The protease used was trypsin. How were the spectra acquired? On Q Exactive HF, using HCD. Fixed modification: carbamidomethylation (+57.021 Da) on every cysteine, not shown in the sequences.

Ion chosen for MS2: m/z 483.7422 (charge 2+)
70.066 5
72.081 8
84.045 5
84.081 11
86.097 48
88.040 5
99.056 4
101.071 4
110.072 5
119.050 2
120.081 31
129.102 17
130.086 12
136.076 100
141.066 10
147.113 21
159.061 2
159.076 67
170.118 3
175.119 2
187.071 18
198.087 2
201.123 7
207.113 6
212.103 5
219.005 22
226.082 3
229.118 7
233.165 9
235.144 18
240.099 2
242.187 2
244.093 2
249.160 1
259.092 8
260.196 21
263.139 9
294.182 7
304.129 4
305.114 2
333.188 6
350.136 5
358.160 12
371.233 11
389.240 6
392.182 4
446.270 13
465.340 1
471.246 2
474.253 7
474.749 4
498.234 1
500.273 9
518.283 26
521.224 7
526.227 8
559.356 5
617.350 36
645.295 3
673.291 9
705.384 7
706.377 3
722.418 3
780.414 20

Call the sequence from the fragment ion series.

A precursor at m/z 483.7422 with charge 2+ means a neutral mass of 965.470 Da.

The y series goes from the C-terminus, and its starting value is water plus a proton (19.018):
y1 147.113: +128.095 = K
y2 260.196: +113.083 = L/I
y3 389.240: +129.044 = E
y4 518.283: +129.043 = E
y5 617.350: +99.067 = V
y6 780.414: +163.064 = Y
Last y ion to whole peptide (MH+): 186.06 = a gap, perhaps W, or A + D, or E + G

Beginning at a proton (1.007), read the b ions from the N-terminus:
b? 187.071: +186.064 = a gap, perhaps W, or A + D, or E + G
b? 350.136: +163.065 = Y

From these steps alone: [gap 186.064]YVEELK. Mass does not tell L from I, so L stands for either.

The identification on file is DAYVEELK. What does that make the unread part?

- DA: calculated 186.064, observed 186.064
Calculated mass 965.471 Da; observed 965.470 Da.

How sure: very high
Peaks accounted for: {"imm(V)": 72.081, "imm(E-H2O)": 84.045, "imm(K-NH3)": 84.081, "imm(L/I)": 86.097, "a1+": 88.040, "y1-H2O+": 129.102, "y1-NH3+": 130.086, "imm(Y)": 136.076, "y1+": 147.113, "a2+": 159.076, "b2+": 187.071, "VE-CO internal": 201.123, "VE internal": 229.118, "YV-CO internal": 235.144, "y2-H2O+": 242.187, "EE internal": 259.092, "y2+": 260.196, "YV internal": 263.139, "b3+": 350.136, "VEE internal": 358.160, "y3-H2O+": 371.233, "y3+": 389.240, "YVE internal": 392.182, "VEEL internal": 471.246, "y4-H2O+": 500.273, "y4+": 518.283, "YVEE internal": 521.224, "y5+": 617.350, "y6+": 780.414}